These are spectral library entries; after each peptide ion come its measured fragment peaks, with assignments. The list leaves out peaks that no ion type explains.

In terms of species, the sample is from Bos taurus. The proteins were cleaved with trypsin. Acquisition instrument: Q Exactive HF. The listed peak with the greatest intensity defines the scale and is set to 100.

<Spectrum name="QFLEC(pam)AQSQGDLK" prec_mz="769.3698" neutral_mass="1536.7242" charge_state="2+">
<mz>760.3591 647.3330 1020.4665 1149.5155 1262.5923 432.2498 846.4238 248.1389 276.1332 260.1970</mz>
<i>100 95 85 72 66 57 46 44 44 40</i>
<assignment>"prec-H2O++" "y6" "y9" "y10" "y11" "y4" "y8" "a2" "b2" "y2"</assignment>
</Spectrum>
Conf.: secure

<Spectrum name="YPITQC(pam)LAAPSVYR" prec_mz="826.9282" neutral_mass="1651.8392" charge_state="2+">
<mz>1279.6484 621.3289 261.1245 175.1202 692.3770 1050.5378 763.4053 1178.5887 1392.7349 374.2093 211.1448 312.1903 233.1288</mz>
<i>100 74 72 63 59 54 48 40 37 33 30 29 28</i>
<assignment>"y11" "y5" "b2" "y1" "y6" "y9" "y7" "y10" "y12" "b3" "int PI" "int PIT" "a2"</assignment>
</Spectrum>
Conf.: secure

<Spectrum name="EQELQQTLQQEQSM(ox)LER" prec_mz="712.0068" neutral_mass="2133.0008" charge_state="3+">
<mz>240.0978 369.1394 779.3716 1036.4712 175.1184 482.2202 651.3101 1164.5297 908.4117 258.1071 417.2431 564.2767 611.2678 844.4171 857.4011 242.1496 387.1520 241.0822 1019.4331</mz>
<i>100 62 49 46 41 40 37 36 36 29 27 25 25 25 23 22 21 19 18</i>
<assignment>"b2-H2O" "b3-H2O" "y6" "y8" "y1" "b4-H2O" "y5" "y9" "y7" "b2" "y3" "y4" "b5-NH3" "y7-CH4SO" "b7" "int LQ" "b3" "b2-NH3" "y8-NH3"</assignment>
</Spectrum>
Conf.: secure

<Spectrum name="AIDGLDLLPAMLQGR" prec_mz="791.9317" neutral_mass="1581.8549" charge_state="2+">
<mz>772.4119 885.4994 1113.6145 157.1329 357.1770 175.1189 998.5933 185.1292 698.3762 585.2867 286.1394 229.1175 300.1552 183.1492 242.1498 401.1662 1398.7332 567.2762 201.1239 211.1438 169.0976 1283.7148 199.1801 227.1754 670.3759 232.1388 755.3940 342.2027 360.1962 158.0912</mz>
<i>100 26 21 17 17 15 14 13 13 12 10 10 10 7 7 7 6 6 5 5 5 4 4 4 4 4 4 3 3 2</i>
<assignment>"y7" "y8" "y10" "a2" "b4" "y1" "y9" "b2" "b7" "b6" "int IDG" "int ID" "b3" "int LP-CO" "int LQ" "int DGLD" "y13" "b6-H2O" "int ID-CO" "int LP" "int PA" "y12" "int LL-CO" "int LL" "a7" "y2" "y7-NH3" "int LDL" "y3" "y1-NH3"</assignment>
</Spectrum>
Conf.: secure

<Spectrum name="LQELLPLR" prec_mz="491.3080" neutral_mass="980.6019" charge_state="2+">
<mz>86.0968 740.4651 70.0655 242.1499 385.2560 175.1187 611.4239 425.7597 225.1231 498.3401 368.2293 371.1958 102.0555 356.2194 426.2554</mz>
<i>100 27 20 19 17 11 11 11 9 7 5 4 4 3 3</i>
<assignment>"immonium L/I" "y6" "immonium P" "b2" "y3" "y1" "y5" "y7-H2O++" "b2-NH3" "y4" "y3-NH3" "b3" "immonium E" "int ELL" "y7-NH3++"</assignment>
</Spectrum>
Conf.: secure